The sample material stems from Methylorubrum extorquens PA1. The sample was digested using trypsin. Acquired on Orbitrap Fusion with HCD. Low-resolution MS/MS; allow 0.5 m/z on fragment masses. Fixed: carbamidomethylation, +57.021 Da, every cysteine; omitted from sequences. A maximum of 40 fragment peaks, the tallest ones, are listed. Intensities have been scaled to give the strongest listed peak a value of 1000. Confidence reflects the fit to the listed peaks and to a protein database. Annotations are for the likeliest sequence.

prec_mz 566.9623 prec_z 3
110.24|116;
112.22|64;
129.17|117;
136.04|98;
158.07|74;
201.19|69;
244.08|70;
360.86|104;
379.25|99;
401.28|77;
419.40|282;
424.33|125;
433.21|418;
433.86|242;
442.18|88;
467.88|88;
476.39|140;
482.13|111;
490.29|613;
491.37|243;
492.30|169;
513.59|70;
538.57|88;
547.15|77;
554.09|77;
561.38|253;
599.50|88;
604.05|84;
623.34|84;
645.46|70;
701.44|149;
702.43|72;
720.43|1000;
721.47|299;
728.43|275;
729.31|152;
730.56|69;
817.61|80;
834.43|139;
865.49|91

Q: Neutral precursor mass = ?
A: Take the m/z, subtract 1.00728, multiply what remains by 3, and you get 1697.865 Da.

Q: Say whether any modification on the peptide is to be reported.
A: No modification to report.

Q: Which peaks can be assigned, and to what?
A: 720.43 = y6; 490.29 = b8 2+; 433.21 = b7 2+; 721.47 = y6 13C; 728.43 = b6; 561.38 = p-H2O 3+; 492.30 = y4; 729.31 = b6 13C; 834.43 = y7; 424.33 = b7-H2O 2+; 110.24 = Imm-H; 360.86 = y6 2+; 379.25 = y3; 865.49 = b7; 599.50 = b5; 623.34 = y5; 158.07 = y1-NH3

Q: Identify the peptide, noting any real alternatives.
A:
- IRELSEHNPMLGFR | 99%

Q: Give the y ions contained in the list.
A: y3, y4, y5, y6 and y7.

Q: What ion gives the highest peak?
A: Ion y6 is the peak at m/z 720.43: the last 6 residues (PMLGFR), charge 1+.